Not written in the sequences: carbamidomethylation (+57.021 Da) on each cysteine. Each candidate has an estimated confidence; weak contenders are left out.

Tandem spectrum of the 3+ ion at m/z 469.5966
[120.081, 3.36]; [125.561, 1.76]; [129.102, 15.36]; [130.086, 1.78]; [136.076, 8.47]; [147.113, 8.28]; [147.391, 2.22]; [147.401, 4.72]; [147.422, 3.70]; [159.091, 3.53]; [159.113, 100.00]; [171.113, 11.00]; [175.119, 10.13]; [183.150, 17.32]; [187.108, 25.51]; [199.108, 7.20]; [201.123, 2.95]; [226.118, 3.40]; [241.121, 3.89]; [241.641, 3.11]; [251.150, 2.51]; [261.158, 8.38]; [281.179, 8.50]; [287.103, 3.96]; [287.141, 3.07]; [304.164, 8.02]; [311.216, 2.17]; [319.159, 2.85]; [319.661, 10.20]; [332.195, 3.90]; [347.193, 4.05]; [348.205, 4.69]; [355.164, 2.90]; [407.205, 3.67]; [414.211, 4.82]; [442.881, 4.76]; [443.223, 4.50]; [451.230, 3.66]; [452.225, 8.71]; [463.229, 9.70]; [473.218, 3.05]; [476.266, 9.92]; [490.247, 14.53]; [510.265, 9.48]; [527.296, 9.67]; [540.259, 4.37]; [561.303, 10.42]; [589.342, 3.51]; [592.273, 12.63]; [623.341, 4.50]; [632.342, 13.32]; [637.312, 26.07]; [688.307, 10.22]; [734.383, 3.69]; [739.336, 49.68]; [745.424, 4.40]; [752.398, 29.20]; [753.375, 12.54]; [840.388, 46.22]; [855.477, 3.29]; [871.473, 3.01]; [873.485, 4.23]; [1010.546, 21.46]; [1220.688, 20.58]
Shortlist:
1. SVPLHQIATQANK - confident, 99%
Theoretical neutral mass: 1405.7678 Da; Precursor error: +0.1 ppm; Backbone bonds with an ion: 9 of 12; Protein match: Uncharacterized protein LOC113496502 (LOC113496502, A0A7E5VT69); Location: 1373-1385; Organism: Trichoplusia ni; Precursor neutral mass: 1405.768 Da; Order not shown by the fragments: S1-V2, P3-L4, T9-Q10
Fragment annotation: 159.11 [a2]; 187.11 [b2]; 1010.55 [y9]; 1220.69 [y11]; 129.10 [y1-18]; 632.34 [y6]; 561.30 [y5]; 476.27 [internal-PLHQ]; 261.16 [y2]; 147.11 [y1]; 348.21 [internal-PLH]; 745.42 [y7]; 873.49 [y8]; 332.20 [y3]; 855.48 [y8-18]; 130.09 [y1-17]

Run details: The study's record names Spodoptera frugiperda and Trichoplusia ni. Conditions of this sample: strain: High Five; material: cells; extract: tryptic peptides, high pH reversed-phase prefractionated; method: MaxQuant Andromeda peak list, HCD FTMS. Enzyme: trypsin. Where isotope peaks gave a fragment's charge, it was converted to its singly charged m/z.